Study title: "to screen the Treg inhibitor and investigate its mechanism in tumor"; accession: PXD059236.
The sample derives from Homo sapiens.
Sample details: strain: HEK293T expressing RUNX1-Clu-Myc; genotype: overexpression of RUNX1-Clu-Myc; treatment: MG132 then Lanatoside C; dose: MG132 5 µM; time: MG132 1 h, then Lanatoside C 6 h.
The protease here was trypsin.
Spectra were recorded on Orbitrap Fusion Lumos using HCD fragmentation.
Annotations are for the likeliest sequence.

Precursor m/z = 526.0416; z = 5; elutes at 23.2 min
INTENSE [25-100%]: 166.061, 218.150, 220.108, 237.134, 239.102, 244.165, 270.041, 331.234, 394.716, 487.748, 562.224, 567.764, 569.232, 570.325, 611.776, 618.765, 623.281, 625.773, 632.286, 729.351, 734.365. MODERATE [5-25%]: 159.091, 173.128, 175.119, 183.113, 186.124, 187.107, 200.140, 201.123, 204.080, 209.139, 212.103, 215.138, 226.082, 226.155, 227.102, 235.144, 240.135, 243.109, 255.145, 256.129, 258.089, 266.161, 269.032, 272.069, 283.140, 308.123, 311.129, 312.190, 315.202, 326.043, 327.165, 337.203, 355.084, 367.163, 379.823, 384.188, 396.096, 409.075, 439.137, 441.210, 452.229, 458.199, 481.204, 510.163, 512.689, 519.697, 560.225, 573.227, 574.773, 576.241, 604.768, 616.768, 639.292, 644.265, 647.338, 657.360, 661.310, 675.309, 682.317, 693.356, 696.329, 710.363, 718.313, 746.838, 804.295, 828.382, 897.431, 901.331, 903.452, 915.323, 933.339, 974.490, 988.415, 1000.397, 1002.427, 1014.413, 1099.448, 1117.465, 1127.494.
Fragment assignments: 218.15 y2; 331.23 y3; 337.20 y6^2; 394.72 y7^2; 903.45 y8; 452.23 y8^2; 974.49 y9; 487.75 y9^2; 567.76 y10^2; 632.29 y11^2; 237.13 b2; 569.23 b9^2; 379.82 b9^3; 625.77 b10^2; 682.32 b11^2; 746.84 b12^2; 200.14 y2-H2O; 201.12 y2-NH3; 623.28 y11-H2O^2; 560.23 b9-H2O^2; 616.77 b10-H2O^2; 209.14 a2; 458.20 internal ADDR
Sequence: VHKEC(cam)C(cam)HGD(me)LLEC(cam)ADDRADLAK [30%]; else VHK(me)EC(cam)C(cam)HGDLLEC(cam)ADDRADLAK [20%]; else VHKE(me)C(cam)C(cam)HGDLLEC(cam)ADDRADLAK [20%]; else VHKEC(cam)C(cam)HGDLLE(me)C(cam)ADDRADLAK [15%]
Too few site-determining ions to place the modification firmly.
Protein match: Albumin (ALB, P02769); Protein's organism: Bos taurus; Measured neutral mass: 2625.172 Da